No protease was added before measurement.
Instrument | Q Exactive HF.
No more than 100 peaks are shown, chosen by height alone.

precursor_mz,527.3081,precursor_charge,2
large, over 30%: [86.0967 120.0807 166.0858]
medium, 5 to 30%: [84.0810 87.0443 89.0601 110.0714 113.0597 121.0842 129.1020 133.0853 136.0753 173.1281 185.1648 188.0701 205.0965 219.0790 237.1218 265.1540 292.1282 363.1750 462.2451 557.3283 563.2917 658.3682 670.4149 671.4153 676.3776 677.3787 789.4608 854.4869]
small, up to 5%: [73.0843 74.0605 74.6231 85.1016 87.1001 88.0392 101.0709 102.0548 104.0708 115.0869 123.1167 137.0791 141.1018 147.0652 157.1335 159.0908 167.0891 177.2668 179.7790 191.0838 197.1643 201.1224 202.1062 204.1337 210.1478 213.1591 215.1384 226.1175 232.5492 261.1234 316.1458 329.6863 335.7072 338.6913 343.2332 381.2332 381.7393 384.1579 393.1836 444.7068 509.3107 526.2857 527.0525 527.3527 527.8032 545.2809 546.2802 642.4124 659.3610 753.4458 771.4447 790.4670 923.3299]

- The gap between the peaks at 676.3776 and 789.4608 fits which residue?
  The residue mass of leucine or isoleucine (L/I) is 113.0841, which matches the gap of 113.0832.

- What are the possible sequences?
  1. PQHVTLIVF, probability 99%

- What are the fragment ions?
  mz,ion
86.10,immonium L/I
120.08,immonium F
166.09,y1
676.38,b6
789.46,b7
265.15,y2
658.37,b6-H2O
110.07,immonium H
173.13,int(VT-CO)
563.29,b5
677.38,b6 isotope
363.18,b3
462.25,b4
121.08,immonium F isotope
185.16,int(IV-CO)
74.06,immonium T
87.10,immonium L/I isotope
545.28,b5-H2O
201.12,int(VT)
167.09,y1 isotope
338.69,b6++
215.14,int(TL)
213.16,int(IV)
771.44,b7-H2O
790.47,b7 isotope
226.12,b2
101.07,immonium Q
546.28,b5-H2O isotope
329.69,b6-H2O++

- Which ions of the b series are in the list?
  b2, b3, b4, b5, b6 and b7.

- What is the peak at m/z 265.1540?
  Ion y2 is the peak at m/z 265.1540: the last 2 residues (VF), charge 1+.

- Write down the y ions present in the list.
  y1 and y2.

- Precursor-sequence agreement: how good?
  Theoretical m/z 527.3082; mass error -0.2 ppm.